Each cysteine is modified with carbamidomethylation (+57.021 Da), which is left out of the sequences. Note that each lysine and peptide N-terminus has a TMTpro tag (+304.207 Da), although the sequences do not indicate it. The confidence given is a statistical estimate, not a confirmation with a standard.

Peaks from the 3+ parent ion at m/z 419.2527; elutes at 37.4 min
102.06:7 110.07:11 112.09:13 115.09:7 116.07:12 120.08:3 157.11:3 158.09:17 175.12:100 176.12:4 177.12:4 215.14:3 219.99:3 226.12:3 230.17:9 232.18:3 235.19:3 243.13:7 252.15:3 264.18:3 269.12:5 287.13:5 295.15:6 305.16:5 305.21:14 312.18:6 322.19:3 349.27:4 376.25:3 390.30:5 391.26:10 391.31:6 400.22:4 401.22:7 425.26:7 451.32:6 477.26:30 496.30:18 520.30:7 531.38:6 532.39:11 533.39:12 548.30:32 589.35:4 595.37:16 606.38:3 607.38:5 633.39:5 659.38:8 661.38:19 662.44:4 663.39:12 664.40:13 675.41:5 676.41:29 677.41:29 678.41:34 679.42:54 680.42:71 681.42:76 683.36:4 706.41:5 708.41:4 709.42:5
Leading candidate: GDAIVALHR (confidence 99%)
Calculated monoisotopic mass: 1254.7369 Da
Intensity explained: 37%
Cleavages seen: 7 of 8
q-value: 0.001
Organism: Arabidopsis thaliana
Stretches of unproven order: G1-D2
Peak annotations:
m/z 110.07: H immonium
m/z 112.09: R-NH3 immonium
m/z 157.11: y1-H2O
m/z 158.09: y1-NH3
m/z 175.12: y1
m/z 295.15: y2-NH3
m/z 305.21: cleaved tag
m/z 312.18: y2
m/z 322.19: internal-ALH
m/z 425.26: y3
m/z 477.26: b2
m/z 496.30: y4
m/z 520.30: a3
m/z 548.30: b3
m/z 595.37: y5
m/z 633.39: a4
m/z 661.38: b4

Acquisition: Material from Arabidopsis thaliana was analysed. Conditions of this sample: material: seedlings; medium: MS solid medium. Digested with trypsin. Instrument used: Q Exactive HF. Fragmentation used: HCD.